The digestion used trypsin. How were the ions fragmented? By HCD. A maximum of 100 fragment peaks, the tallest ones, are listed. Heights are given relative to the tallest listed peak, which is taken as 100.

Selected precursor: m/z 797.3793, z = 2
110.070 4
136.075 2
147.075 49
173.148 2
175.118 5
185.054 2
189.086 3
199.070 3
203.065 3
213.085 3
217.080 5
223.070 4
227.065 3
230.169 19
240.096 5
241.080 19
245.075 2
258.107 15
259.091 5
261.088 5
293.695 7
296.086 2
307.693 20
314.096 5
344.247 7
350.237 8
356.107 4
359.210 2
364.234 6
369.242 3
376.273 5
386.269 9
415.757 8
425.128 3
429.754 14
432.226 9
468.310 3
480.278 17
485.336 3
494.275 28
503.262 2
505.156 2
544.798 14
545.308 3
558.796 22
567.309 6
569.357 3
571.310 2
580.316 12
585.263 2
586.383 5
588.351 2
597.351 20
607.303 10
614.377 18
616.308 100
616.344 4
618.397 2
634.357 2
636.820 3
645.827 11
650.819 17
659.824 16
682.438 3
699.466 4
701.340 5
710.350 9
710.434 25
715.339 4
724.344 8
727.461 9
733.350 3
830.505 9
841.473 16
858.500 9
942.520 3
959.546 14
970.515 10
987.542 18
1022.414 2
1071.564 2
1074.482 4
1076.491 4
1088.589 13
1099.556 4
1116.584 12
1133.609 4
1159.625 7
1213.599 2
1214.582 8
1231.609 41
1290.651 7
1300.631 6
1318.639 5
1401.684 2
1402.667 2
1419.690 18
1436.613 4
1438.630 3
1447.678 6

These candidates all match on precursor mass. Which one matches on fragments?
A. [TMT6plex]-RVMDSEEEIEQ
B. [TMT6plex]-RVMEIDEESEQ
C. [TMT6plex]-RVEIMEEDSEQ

Answer: C
Matching the b and y ions to the spectrum gives 7 for A, 11 for B and 17 for C.

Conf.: secure, 99%
Peaks accounted for: 147.075 is y(1) | 185.054 is internal DS-H2O | 189.086 is internal SE-CO | 199.070 is internal SE-H2O | 203.065 is internal DS | 217.080 is internal SE | 227.065 is internal ED-H2O | 230.169 is cleaved tag | 245.075 is internal ED | 258.107 is y(2)-H2O | 259.091 is y(2)-NH3 | 261.088 is internal ME | 386.269 is b(1) | 429.754 is b(5)++ | 468.310 is b(2)-NH3 | 485.336 is b(2) | 494.275 is b(6)++ | 505.156 is internal MEED | 558.796 is b(7)++ | 586.383 is a(3) | 597.351 is b(3)-NH3 | 607.303 is b(8)-H2O++ | 614.377 is b(3) | 616.308 is b(8)++ | 650.819 is b(9)-H2O++ | 659.824 is b(9)++ | 699.466 is a(4) | 710.434 is b(4)-NH3 | 715.339 is b(10)-H2O++ | 724.344 is b(10)++ | 727.461 is b(4) | 830.505 is a(5) | 841.473 is b(5)-NH3 | 858.500 is b(5) | 959.546 is a(6) | 970.515 is b(6)-NH3 | 987.542 is b(6) | 1088.589 is a(7) | 1099.556 is b(7)-NH3 | 1116.584 is b(7) | 1213.599 is b(8)-H2O | 1214.582 is b(8)-NH3 | 1231.609 is b(8) | 1290.651 is a(9) | 1300.631 is b(9)-H2O | 1318.639 is b(9) | 1419.690 is a(10) | 1447.678 is b(10)